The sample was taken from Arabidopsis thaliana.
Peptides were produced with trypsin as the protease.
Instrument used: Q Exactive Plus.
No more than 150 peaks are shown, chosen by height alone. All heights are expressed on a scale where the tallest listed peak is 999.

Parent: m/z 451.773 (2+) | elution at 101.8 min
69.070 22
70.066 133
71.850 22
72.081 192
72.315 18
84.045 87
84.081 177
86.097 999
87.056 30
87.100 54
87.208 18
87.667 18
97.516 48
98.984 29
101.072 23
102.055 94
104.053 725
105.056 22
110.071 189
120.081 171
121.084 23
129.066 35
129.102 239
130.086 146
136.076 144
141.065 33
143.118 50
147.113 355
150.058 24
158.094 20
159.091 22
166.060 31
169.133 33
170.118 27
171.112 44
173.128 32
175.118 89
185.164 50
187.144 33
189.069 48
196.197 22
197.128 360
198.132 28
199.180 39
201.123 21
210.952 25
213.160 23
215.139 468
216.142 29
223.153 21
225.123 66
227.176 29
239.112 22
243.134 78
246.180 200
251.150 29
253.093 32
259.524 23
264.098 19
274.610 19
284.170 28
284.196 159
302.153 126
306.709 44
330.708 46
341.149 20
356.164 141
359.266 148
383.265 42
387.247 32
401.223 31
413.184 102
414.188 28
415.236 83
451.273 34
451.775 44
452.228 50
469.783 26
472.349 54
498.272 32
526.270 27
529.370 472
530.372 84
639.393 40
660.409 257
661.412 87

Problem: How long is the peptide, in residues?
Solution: 8 residues.

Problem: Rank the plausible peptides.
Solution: ELMGLLVK
Confidence: very strong

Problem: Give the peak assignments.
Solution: 147.11 y1 +K | 246.18 y2 +V | 359.27 y3 +L | 472.35 y4 +L | 529.37 y5 +G | 660.41 y6 +M | 330.71 y6++ | 387.25 y7++ +L | 243.13 b2 +EL | 129.10 y1-H2O | 130.09 y1-NH3 | 225.12 b2-H2O | 356.16 b3-H2O | 413.18 b4-H2O | 526.27 b5-H2O | 102.06 a1 | 215.14 a2 | 451.78 precursor++ | 143.12 int. GL-CO | 171.11 int. GL | 185.16 int. LV-CO | 189.07 int. MG | 199.18 int. LL-CO | 213.16 int. LV | 227.18 int. LL | 284.20 int. GLL | 302.15 int. LMG | 383.27 int. GLLV | 415.24 int. LMGL | 72.08 Imm-V | 84.05 Imm-E-H2O | 84.08 Imm-K-NH3 | 86.10 Imm-L/I | 104.05 Imm-M | 87.10 Imm-L/I M+1 | 105.06 Imm-M M+1 | 216.14 a2 M+1 | 414.19 b4-H2O M+1 | 530.37 y5 M+1 | 661.41 y6 M+1

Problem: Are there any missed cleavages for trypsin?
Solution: The peptide contains none.

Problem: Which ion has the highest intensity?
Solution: The peak at m/z 86.097 comes from Imm-L/I, that is, the immonium ion of leucine or isoleucine.

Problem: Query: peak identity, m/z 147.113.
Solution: The signal at m/z 147.113 corresponds to y1, namely the last residue (K), charge 1+.